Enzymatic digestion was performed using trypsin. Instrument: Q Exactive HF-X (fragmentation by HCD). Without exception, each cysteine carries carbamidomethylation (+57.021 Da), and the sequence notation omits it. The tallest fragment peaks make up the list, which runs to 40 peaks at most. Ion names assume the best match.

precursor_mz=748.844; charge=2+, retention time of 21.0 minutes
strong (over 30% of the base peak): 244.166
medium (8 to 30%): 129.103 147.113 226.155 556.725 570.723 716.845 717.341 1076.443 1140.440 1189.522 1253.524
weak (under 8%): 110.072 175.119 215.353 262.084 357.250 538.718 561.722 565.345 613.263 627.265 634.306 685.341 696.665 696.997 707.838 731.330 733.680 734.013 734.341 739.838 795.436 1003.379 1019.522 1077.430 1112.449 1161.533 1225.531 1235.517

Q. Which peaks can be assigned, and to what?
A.
- 147.113: y1 +K
- 244.166: y2 +P
- 357.250: y3 +I
- 565.345: y5 +AH
- 795.436: y7 +TE
- 1019.522: y9 +SH
- 634.306: y11++ +TM(+15.99)
- 1003.379: b10
- 1140.440: b11 +H
- 570.723: b11++
- 1253.524: b12 +I
- 627.265: b12++
- 129.103: y1-H2O
- 226.155: y2-H2O
- 1076.443: b11-CH4SO
- 561.722: b11-H2O++
- 1189.522: b12-CH4SO
- 1235.517: b12-H2O
- 1112.449: a11
- 1225.531: a12
- 716.845: precursor-CH4SO++
- 739.838: precursor-H2O++
- 110.072: H immonium
- 717.341: precursor-CH4SO++ iso1

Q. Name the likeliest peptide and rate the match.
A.
1. GGDTM(+15.99)SHTEAHIPK (prob. 0.99)

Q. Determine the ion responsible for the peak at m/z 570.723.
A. m/z 570.723 is due to b11++, that is, the first 11 residues (GGDTMSHTEAH), charge 2+.

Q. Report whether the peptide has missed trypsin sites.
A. Missed cleavages: none.